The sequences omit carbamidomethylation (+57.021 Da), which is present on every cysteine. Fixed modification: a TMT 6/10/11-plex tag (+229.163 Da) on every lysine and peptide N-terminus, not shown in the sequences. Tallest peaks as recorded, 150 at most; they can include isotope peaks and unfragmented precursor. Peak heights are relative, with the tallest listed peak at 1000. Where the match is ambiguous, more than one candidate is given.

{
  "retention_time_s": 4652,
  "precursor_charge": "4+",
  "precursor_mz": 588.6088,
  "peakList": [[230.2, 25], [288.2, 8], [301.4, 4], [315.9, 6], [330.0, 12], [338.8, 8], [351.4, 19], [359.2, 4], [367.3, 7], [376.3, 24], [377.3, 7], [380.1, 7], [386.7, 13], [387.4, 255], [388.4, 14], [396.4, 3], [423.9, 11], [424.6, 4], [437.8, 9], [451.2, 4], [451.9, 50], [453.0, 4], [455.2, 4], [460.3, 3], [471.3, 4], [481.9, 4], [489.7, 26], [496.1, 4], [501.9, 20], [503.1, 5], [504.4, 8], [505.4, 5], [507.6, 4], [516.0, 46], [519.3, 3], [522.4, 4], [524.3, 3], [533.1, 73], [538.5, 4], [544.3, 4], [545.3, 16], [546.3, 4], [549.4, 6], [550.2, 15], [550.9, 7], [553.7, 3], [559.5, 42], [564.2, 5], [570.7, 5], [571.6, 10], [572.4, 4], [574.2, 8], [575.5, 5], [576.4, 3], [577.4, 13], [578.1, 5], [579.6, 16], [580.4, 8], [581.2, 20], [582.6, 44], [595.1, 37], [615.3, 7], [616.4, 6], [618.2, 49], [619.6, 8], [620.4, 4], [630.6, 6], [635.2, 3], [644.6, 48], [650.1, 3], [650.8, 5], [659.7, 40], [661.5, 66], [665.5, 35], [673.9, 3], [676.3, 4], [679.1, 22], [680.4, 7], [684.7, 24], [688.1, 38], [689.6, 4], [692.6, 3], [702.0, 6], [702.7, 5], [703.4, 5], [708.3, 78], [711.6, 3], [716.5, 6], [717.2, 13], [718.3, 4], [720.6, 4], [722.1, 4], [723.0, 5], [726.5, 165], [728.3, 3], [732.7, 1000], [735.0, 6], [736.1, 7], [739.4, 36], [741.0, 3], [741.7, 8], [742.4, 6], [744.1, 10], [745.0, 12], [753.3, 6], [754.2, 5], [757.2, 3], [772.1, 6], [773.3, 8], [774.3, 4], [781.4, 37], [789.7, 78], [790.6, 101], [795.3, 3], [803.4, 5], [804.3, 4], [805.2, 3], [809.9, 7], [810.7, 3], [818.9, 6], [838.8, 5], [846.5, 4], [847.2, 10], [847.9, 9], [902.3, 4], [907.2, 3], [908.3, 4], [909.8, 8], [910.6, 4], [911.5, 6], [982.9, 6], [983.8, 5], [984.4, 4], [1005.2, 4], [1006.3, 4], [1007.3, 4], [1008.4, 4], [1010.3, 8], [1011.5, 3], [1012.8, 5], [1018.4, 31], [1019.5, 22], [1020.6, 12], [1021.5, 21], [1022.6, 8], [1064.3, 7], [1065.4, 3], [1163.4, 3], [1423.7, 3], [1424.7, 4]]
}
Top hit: AKDEQSAVSMLKK
ID confidence: very high
Modifications: only the fixed ones
Error: -0.2 ppm
Bond coverage: 9 of 12
Organism: Homo sapiens
Order taken from the database: K2-D3, M10-K12
Fragment annotation: 376.3: y(1) | 377.3: y(1)+i | 387.4: b(3)(2+) | 451.9: b(4)(2+) | 516.0: b(5)(2+) | 533.1: y(5)(2+) | 582.6: y(6)(2+) | 595.1: b(7)(2+) | 618.2: y(7)(2+) | 644.6: b(8)(2+) | 661.5: y(8)(2+) | 684.7: y(12)(3+) | 688.1: b(9)(2+)

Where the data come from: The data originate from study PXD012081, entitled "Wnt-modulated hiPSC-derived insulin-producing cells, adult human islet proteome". Derived from Homo sapiens. The sample: run type: fraction series; material: hiPSC-derived pancreatic endocrine cells and adult pancreatic islets (mixed in TMT pool); extract: basic pH reversed-phase peptide fraction. enzyme=trypsin. Mass spectrometer Orbitrap Fusion, fragmentation CID. Fragment tolerance: 0.5 m/z.